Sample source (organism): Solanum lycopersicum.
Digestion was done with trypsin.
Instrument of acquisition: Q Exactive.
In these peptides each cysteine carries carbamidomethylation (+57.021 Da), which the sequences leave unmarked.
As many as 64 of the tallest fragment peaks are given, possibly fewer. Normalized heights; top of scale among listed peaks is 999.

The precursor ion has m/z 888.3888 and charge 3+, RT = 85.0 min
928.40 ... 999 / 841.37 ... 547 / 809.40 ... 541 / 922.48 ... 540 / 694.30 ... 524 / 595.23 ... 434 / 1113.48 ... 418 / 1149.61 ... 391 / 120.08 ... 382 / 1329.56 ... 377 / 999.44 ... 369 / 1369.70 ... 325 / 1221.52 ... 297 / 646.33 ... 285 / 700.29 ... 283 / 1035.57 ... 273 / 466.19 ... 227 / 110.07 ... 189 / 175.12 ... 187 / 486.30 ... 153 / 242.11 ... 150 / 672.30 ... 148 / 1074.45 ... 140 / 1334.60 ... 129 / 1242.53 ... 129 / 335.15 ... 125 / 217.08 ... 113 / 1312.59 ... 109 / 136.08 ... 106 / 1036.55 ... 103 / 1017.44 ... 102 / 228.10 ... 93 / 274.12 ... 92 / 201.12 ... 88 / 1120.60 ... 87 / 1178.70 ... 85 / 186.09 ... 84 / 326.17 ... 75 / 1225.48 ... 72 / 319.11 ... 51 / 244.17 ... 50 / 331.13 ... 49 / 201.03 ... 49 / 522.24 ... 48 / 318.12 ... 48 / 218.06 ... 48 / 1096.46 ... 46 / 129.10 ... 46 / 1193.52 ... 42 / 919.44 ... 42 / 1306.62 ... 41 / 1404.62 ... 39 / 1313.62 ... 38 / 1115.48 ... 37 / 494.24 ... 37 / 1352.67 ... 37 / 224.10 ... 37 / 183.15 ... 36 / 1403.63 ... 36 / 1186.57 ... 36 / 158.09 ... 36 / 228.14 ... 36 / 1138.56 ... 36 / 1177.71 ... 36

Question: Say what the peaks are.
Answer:
mz,ion
175.12,y1 +R
335.15,y2 +C
466.19,y3 +M
595.23,y4 +E
694.30,y5 +V
841.37,y6 +F
928.40,y7 +S
999.44,y8 +A
1113.48,y9 +N
1242.53,y10 +E
1329.56,y11 +S
218.06,b2 +GC
319.11,b3 +T
700.29,b6 +MLH
1017.44,b9 +PGY
1074.45,b10 +G
1221.52,b11 +F
1334.60,b12 +L
158.09,y1-NH3
318.12,y2-NH3
1096.46,y9-NH3
1403.63,b13-H2O
672.30,a6
1193.52,a11
186.09,int NA
201.12,int LS
217.08,int SE
331.13,int SEN
110.07,immonium H
120.08,immonium F
136.08,immonium Y
1404.62,b13-H2O M+1

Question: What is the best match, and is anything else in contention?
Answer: GCTMLHPGYGFLSENASFVEMCR
Posterior probability: 0.99

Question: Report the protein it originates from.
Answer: biotin carboxylase (A0A3Q7ES85), residues 797 to 819.

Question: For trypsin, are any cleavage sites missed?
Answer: No, none.

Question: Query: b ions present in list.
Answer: b2, b3, b6, b9, b10, b11 and b12.